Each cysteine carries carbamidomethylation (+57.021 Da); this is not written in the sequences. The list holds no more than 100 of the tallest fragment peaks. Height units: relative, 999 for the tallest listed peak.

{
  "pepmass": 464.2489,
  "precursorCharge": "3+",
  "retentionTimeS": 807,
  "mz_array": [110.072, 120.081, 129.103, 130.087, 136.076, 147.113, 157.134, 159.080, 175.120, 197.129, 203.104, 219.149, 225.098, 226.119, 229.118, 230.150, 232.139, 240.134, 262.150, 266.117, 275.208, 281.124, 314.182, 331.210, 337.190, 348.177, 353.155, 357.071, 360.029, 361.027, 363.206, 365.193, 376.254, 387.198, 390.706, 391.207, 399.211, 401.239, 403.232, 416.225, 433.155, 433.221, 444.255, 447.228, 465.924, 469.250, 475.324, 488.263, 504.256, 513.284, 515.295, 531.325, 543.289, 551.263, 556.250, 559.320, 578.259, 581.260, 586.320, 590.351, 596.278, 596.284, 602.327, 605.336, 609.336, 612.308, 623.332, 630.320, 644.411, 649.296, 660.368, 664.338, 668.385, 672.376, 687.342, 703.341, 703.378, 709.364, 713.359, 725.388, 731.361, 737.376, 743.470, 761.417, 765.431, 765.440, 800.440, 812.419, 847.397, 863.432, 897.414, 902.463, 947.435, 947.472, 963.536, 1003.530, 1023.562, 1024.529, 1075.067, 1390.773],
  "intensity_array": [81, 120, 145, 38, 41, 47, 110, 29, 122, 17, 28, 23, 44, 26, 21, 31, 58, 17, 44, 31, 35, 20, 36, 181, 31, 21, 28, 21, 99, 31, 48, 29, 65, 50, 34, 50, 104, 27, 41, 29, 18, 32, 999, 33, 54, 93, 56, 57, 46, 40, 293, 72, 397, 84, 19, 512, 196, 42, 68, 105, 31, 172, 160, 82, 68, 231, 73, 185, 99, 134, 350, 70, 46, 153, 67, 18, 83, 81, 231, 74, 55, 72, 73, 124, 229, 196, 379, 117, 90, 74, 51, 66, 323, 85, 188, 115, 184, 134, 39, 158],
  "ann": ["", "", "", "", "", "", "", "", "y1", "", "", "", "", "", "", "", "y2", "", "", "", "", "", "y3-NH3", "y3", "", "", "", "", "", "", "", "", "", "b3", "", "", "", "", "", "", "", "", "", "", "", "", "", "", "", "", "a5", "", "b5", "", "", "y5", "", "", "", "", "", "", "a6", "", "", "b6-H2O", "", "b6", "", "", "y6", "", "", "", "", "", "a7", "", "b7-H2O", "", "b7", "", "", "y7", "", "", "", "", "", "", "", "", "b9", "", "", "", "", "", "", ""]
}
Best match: RTEGVSTTDIVGR
Confidence in the match: confident
PTMs: none
Molecular formula: C56H99N19O22
Calculated mass: 1389.7212 Da
Precursor mass error: +2.6 ppm
Explained intensity: 33%
Cleavages seen: 9 of 12
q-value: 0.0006
Protein: ethanolamine-phosphate cytidylyltransferase (ECT, Q84JV7)
Protein positions: 193-205
Taxon: Chlamydomonas reinhardtii
Residues the ladder does not order: R1-E3, G4-V5
Looks chimeric with: KGDASHLATTEFDVTKK [z=4] - y1 147.113, y2 275.208, y3 376.254, y4 475.324, y5 590.351, b6 596.278, b7 709.364

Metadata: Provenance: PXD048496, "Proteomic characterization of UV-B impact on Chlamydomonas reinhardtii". Sampled organism(s): Chlamydomonas reinhardtii. Sample conditions: material: cells, membrane-enriched pellet; treatment: control (UV-B blocked); time: 16 h; medium: High Salt Medium. The peptides result from digestion with trypsin. MS instrument: Q Exactive HF.